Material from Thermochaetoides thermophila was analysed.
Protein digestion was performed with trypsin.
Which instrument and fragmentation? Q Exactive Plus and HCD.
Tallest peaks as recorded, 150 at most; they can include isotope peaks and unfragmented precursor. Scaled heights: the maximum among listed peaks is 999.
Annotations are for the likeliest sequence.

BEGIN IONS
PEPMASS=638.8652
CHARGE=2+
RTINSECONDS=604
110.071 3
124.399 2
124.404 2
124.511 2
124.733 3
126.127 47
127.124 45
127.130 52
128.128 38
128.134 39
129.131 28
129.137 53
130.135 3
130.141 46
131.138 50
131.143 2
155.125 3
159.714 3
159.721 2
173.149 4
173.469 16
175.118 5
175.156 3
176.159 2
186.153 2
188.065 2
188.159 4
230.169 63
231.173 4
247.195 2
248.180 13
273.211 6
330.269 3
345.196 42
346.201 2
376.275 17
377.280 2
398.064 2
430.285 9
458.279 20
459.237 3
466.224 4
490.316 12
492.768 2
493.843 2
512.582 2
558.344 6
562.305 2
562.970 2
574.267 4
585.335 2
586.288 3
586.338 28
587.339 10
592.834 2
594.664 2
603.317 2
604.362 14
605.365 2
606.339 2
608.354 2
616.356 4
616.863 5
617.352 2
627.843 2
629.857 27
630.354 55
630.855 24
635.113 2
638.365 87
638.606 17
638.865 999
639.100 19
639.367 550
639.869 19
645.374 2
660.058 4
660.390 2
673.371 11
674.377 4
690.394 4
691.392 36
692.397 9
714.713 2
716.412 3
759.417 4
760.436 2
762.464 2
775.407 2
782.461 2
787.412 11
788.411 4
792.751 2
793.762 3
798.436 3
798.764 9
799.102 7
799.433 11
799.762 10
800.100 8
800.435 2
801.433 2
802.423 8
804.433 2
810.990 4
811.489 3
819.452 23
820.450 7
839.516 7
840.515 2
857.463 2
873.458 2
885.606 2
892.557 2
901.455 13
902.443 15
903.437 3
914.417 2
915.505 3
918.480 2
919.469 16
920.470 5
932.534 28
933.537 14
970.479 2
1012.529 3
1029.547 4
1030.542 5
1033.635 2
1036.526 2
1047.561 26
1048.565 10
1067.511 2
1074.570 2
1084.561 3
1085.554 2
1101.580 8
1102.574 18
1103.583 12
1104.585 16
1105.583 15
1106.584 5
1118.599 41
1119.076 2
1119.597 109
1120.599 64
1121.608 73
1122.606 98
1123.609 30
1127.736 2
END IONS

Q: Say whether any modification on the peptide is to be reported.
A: Yes, it is modified: a TMT 6/10/11-plex tag on the N-terminus and a TMT 6/10/11-plex tag on K7.

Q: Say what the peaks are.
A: 638.865 is prec(2+), 639.367 is prec(2+) iso1, 230.169 is whole tag, 630.354 is prec-NH3(2+), 129.137 is reporter ion, 127.130 is reporter ion, 131.138 is reporter ion, 126.127 is reporter ion, 130.141 is reporter ion, 127.124 is reporter ion, 345.196 is b1, 128.134 is reporter ion, 128.128 is reporter ion, 691.392 is y4, 932.534 is y6, 586.338 is b3, 129.131 is reporter ion, 629.857 is prec-H2O(2+), 630.855 is prec-NH3(2+) iso1, 819.452 is y5, 458.279 is b2, 639.869 is prec(2+) iso2, 376.275 is y1, 933.537 is y6 iso1, 604.362 is y3, 901.455 is b6, 490.316 is y2, 787.412 is b5, 673.371 is b4, 587.339 is b3 iso1, 692.397 is y4 iso1, 430.285 is a2, 802.423 is y5-NH3, 820.450 is y5 iso1, 558.344 is a3, 788.411 is b5 iso1, 674.377 is b4 iso1, 759.417 is a5, 231.173 is whole tag iso1, 915.505 is y6-NH3, 130.135 is reporter ion, 801.433 is y5-H2O, 605.365 is y3 iso1, 873.458 is a6, 377.280 is y1 iso1, 346.201 is b1 iso1, 645.374 is a4, 131.143 is reporter ion

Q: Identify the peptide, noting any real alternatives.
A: [TMT6plex]-DLQSNNK[TMT6plex]
Probability: 0.99
Not ruled out: none

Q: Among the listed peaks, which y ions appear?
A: y1, y2, y3, y4, y5 and y6.